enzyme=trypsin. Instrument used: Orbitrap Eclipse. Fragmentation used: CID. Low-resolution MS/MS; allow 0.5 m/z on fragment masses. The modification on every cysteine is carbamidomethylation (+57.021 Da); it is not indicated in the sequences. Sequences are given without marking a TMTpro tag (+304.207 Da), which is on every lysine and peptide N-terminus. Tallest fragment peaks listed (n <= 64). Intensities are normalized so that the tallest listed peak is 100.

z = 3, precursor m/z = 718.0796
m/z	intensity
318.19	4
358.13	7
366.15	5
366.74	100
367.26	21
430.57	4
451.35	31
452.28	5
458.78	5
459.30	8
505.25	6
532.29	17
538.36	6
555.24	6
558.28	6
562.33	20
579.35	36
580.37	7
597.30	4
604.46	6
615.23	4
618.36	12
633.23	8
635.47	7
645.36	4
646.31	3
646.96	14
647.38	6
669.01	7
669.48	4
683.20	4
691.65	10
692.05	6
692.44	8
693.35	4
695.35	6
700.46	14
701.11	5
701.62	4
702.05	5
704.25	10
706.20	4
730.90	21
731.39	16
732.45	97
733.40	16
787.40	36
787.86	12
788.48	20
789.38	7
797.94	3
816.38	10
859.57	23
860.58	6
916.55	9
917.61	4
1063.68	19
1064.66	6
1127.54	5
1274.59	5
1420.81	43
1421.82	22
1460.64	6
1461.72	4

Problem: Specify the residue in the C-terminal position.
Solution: Lysine, i.e. K.

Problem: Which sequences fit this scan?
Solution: VTVIAAGFDGGQPPSK, high, 99%

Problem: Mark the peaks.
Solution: y3++ at 318.19 | y4++ at 366.74 | y1 at 451.35 | y1 iso1 at 452.28 | b2 at 505.25 | b8++ at 532.29 | y2 at 538.36 | b3 at 604.46 | b10++ or y3-NH3 at 618.36 | y3 at 635.47 | b11++ at 646.96 | b4-NH3 at 700.46 | b12-H2O++ at 702.05 | y4 at 732.45 | y4 iso1 at 733.40 | b6 at 859.57 | b7 at 916.55 | b8 at 1063.68 | b8 iso1 at 1064.66 | b12 at 1420.81 | b12 iso1 at 1421.82

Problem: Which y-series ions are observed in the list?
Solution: y1, y2, y3 and y4.